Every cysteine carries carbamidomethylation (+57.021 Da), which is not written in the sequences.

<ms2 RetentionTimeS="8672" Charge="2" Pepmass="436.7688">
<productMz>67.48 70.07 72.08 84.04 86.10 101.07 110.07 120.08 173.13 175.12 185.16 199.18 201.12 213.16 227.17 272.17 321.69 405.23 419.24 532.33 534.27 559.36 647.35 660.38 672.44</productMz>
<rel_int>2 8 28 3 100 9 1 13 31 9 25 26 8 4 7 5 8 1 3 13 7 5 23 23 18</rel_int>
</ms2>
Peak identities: 70.07 [Imm-P], 72.08 [Imm-V], 84.04 [Imm-Q-NH3], 86.10 [Imm-L/I], 101.07 [Imm-Q], 120.08 [Imm-F], 175.12 [y1], 185.16 [a2], 213.16 [b2], 272.17 [y2], 419.24 [y3], 532.33 [y4], 660.38 [y5]
Peptide candidates: {"VLQLFPR": "very likely"}
Error: -5.6 ppm | Matched intensity: 64% | Cleavages seen: 5 of 6 | Protein's organism: Pseudomonas putida | Neutral mass: 871.523 Da

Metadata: The origin of the sample is Pseudomonas putida KT2440. Experimental condition: strain: PaW85 (KT2440 isogenic); material: whole cells; genotype: rluA deletion; medium: M9 glucose + casamino acids; time: mid-log phase. Digestion was done with trypsin. MS instrument: LTQ Orbitrap XL.